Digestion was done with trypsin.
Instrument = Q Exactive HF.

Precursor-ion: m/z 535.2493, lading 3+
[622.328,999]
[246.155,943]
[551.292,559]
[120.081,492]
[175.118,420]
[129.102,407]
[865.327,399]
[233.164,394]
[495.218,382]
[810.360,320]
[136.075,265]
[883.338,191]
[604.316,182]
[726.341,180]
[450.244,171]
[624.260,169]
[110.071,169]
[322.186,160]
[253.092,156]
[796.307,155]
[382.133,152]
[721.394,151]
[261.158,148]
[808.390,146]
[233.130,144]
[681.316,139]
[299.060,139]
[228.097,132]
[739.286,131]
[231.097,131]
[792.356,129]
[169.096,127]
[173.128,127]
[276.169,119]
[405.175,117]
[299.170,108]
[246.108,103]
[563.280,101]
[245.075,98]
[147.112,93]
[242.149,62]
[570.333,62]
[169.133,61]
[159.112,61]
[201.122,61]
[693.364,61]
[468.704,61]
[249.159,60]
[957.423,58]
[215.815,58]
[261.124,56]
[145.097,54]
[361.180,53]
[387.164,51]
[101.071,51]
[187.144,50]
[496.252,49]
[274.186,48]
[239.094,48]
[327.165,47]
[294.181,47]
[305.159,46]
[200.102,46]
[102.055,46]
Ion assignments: y5 (622.328) | y4 (551.292) | F immonium (120.081) | y1 (175.118) | b8-H2O (865.327) | b4 (495.218) | b8 (883.338) | y5-H2O (604.316) | y3 (450.244) | b5 (624.260) | H immonium (110.071) | y2 (322.186) | b2 (253.092) | b7 (796.307) | b3 (382.133) | y6 (721.394) | b6 (739.286) | internal DE (245.075) | Q immonium (101.071) | y2-NH3 (305.159) | E immonium (102.055)
Rank 1: HDEIEDGSVATQFR
Match confidence: firm, 99%
Mods: none
Molecular formula: C67H102N20O26
Calculated mass: 1602.7274 Da
Backbone bonds with an ion: 12 of 13
Residues whose order the peaks leave open: H1-D2